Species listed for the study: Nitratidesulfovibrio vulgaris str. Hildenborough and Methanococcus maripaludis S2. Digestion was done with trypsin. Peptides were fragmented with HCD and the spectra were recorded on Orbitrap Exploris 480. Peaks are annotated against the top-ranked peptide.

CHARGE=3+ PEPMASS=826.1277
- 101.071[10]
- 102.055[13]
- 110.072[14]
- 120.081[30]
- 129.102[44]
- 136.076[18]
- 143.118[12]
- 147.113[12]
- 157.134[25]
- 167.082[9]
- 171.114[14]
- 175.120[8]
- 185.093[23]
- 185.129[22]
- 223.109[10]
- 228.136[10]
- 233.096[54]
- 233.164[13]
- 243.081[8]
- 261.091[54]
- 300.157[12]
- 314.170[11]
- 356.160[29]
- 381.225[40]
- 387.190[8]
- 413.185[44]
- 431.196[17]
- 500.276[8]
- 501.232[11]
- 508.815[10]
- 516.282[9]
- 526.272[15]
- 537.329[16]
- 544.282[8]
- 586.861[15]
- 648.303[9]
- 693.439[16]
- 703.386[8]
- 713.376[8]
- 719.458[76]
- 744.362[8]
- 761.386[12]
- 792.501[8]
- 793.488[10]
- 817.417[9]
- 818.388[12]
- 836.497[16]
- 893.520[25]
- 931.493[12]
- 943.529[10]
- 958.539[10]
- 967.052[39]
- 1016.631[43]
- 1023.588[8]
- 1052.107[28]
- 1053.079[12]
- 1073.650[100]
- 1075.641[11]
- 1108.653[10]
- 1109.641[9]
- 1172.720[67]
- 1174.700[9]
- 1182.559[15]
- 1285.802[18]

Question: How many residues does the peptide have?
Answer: The peptide is 23 residues long.

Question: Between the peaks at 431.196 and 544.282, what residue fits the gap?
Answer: The observed gap, 113.086, agrees with the residue mass of leucine or isoleucine (L/I), 113.084.

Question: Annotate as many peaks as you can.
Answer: {"a1": 102.055, "imm H": 110.072, "imm F": 120.081, "y1-H2O": 129.102, "internal-LG-CO": 143.118, "y1": 147.113, "internal-LG": 171.114, "a2": 233.096, "b2-H2O": 243.081, "b2": 261.091, "internal-ADL": 300.157, "b3-H2O": 356.160, "y3": 381.225, "internal-SADL": 387.190, "b4-H2O": 413.185, "b4": 431.196, "y9++": 508.815, "a5": 516.282, "b5-H2O": 526.272, "y10++": 537.329, "b5": 544.282, "y11++": 586.861, "y6": 719.458, "y16++": 836.497, "y17++": 893.520, "y18-NH3++": 958.539, "y18++": 967.052, "y9": 1016.631, "y19++": 1023.588, "y20++": 1052.107, "y10": 1073.650, "y21++": 1108.653, "y11": 1172.720, "y12": 1285.802}

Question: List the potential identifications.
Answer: EMLGLFNSADLIVGPTVPKLPHK [0.99]

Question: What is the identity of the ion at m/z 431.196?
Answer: You are looking at b4 at m/z 431.196, which corresponds to the first 4 residues (EMLG), charge 1+.

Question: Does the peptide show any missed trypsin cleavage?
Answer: 1, C-terminal to K19.

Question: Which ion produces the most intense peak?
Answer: m/z 1073.650: y10, the last 10 residues (GPTVPKLPHK), charge 1+.